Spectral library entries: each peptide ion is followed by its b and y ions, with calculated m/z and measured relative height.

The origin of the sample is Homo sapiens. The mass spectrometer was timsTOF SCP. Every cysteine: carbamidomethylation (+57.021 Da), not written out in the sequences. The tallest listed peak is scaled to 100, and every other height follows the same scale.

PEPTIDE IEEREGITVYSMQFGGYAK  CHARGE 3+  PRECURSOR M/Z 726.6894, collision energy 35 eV
438.235 78 y4
464.740 62 b8^2
495.256 73 y5
642.325 69 y6
714.342 45 b6
770.383 28 y7
899.427 100 b16^2
901.424 66 y8
1027.542 68 b9
1151.519 34 y10

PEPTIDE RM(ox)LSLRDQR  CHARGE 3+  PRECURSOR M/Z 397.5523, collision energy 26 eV
303.178 100 y2
304.144 28 b2
344.198 86 y5^2
387.714 65 y6^2
418.204 35 y3
444.257 38 y7^2
444.740 46 b7^2
504.260 22 b4
508.769 48 b8^2
517.774 41 y8^2
617.344 14 b5

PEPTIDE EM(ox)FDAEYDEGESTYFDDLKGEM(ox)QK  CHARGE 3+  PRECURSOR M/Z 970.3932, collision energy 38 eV
277.085 100 b2
610.218 73 b5
613.790 98 y10^2
789.361 47 y13^2
853.883 62 y14^2
882.393 50 y15^2
1004.428 45 y17^2
1085.960 52 y18^2

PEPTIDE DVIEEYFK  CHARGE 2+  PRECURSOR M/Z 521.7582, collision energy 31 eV
294.181 74 y2
328.187 37 b3
457.229 7 b4
457.245 43 y3
586.272 69 b5
586.287 60 y4
715.330 100 y5
828.414 92 y6
927.482 6 y7

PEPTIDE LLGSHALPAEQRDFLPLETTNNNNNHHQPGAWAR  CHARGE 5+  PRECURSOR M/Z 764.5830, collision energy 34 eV
432.235 60 y3
503.272 90 y4
508.288 19 b5
560.294 52 y5
657.347 79 y6
692.409 85 b7
758.351 73 y13^2
768.402 52 b14^2
785.405 52 y7
815.372 71 y14^2
824.944 69 b15^2
860.499 15 b9
865.896 85 y15^2
916.420 100 y16^2
922.464 57 y8
980.941 69 y17^2
989.541 38 b10
994.534 82 b18^2
1059.523 19 y9